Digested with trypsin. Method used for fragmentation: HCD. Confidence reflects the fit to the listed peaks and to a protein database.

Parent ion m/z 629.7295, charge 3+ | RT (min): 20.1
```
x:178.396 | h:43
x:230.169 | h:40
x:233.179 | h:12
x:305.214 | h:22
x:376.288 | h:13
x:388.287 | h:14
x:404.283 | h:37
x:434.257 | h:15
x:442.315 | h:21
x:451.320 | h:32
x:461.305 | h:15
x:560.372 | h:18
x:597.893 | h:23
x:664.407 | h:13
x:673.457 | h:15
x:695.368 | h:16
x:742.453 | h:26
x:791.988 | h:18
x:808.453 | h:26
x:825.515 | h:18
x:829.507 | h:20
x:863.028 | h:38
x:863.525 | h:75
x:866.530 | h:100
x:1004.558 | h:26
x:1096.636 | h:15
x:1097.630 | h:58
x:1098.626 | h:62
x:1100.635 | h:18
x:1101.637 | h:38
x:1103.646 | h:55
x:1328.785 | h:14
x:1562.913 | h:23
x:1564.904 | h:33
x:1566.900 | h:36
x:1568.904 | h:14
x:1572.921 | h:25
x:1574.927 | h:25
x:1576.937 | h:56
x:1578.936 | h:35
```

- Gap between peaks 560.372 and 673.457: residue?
  Between the peaks lies a gap of 113.085, matching leucine or isoleucine (L/I), for which the residue mass is 113.084.

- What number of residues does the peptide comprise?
  9 residues in total.

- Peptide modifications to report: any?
  Yes. The peptide carries the following: a TMTpro tag on the N-terminus, a TMTpro tag on K8 and a TMTpro tag on K9.

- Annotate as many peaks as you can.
  y1 451.32
y2++ 442.32
y6++ 664.41
y8++ 742.45
b1 404.28
b2 461.31
b3 560.37
b4 673.46
b7 1004.56
a1 376.29
tag ion 305.21

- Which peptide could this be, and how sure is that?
  [+304.2071]-VGVLSEDK[+304.2071]K[+304.2071] (0.99)